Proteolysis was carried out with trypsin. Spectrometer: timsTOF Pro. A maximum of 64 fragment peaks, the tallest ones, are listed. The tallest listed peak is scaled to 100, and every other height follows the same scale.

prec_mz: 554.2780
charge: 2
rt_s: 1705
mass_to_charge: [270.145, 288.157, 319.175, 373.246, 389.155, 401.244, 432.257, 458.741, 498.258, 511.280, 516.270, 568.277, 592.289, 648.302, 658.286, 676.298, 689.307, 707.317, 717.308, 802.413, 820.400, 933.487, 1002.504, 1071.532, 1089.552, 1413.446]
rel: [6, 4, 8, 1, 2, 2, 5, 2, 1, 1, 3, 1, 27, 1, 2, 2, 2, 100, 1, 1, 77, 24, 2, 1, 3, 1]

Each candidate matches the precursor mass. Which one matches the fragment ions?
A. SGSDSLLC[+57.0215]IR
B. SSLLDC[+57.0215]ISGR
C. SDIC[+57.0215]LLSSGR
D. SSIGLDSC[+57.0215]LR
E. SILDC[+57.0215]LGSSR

SSLLDC[+57.0215]ISGR, option B. Matched b and y ions by option: 0 for A, 10 for B, 1 for C, 3 for D and 0 for E.

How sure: very strong, 99%
Peak annotations: b3-H2O 270.145; b3 288.157; y3 319.175; a4 373.246; b4 401.244; y4 432.257; b5-H2O 498.258; b5 516.270; y5 592.289; a6 648.302; b6-H2O 658.286; b6 676.298; y6-H2O 689.307; y6 707.317; y7 820.400; y8 933.487; y9-H2O 1002.504